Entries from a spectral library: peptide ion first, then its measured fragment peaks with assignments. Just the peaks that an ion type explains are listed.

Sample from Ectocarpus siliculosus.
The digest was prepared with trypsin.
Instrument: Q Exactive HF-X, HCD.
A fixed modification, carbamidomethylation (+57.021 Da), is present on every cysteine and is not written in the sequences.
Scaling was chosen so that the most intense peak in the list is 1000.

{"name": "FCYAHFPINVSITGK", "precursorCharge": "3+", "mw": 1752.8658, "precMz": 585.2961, "mz": [129.102,130.087,136.076,147.113,186.124,187.108,201.124,204.135,280.111,305.182,308.107,340.137,372.167,413.671,418.267,464.775,505.301,519.240,604.370,679.266,718.412,826.335,831.500,928.549,1075.613], "intensity": [797,262,598,373,284,192,189,454,214,907,421,268,672,286,238,269,763,220,322,857,766,519,220,1000,307], "ann": ["y1-H2O+","y1-NH3+","imm. Y","y1+","y2-H2O+","y2-NH3+","y4-NH3++","y2+","a2+","y3+","b2+","b5++","internal YAH","b6++","y4+","y9++","y5+","internal YAHF","y6+","b5+","y7+","b6+","y8+","y9+","y10+"]}
Assignment confidence: secure, 99%